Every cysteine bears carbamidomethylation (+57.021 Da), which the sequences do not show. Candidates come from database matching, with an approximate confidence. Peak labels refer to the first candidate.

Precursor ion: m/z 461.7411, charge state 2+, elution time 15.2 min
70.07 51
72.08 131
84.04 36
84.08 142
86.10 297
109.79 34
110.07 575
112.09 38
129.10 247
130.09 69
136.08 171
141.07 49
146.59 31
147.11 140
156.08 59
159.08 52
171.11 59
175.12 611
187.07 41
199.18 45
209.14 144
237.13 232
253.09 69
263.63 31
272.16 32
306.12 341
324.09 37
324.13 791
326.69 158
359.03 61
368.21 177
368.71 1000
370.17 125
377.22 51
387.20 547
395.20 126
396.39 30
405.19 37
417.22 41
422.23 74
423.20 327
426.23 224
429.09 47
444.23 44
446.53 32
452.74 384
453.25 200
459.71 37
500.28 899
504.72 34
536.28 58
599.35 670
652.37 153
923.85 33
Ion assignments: y6²⁺ = 368.71, y4 = 500.28, b3 = 324.13, y5 = 599.35, y1 = 175.12, imm H = 110.07, y3 = 387.20, parent-H2O²⁺ = 452.74, b3-H2O = 306.12, b4 = 423.20, imm L/I = 86.10, internal-HV = 237.13, y7²⁺ = 426.23, internal-HV-CO = 209.14, imm V = 72.08, a4 = 395.20, y3-NH3 = 370.17, internal-DH = 253.09, b5 = 536.28, a2 = 159.08, imm P = 70.07, b2 = 187.07, y7-H2O²⁺ = 417.22, imm R-NH3 = 112.09, b4-H2O = 405.19
Sequence: ADHVIPDR (secure, 99%)
Modifications: none
Molecular formula: C39H63N13O13
Calculated mass: 921.4668 Da
Precursor error: +0.9 ppm
Bonds covered: 6 of 7
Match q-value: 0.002
Protein's organism: Psylliodes chrysocephalus
Neutral mass: 921.468 Da
Termini: one end was not made by the enzyme
Residues whose order the peaks leave open: P6-D7

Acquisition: Origin (species): Psylliodes chrysocephalus. Experimental condition: material: whole body, adult females (pool of 4). The digestion used trypsin. For these measurements the instrument was Q Exactive and fragmentation was done by HCD.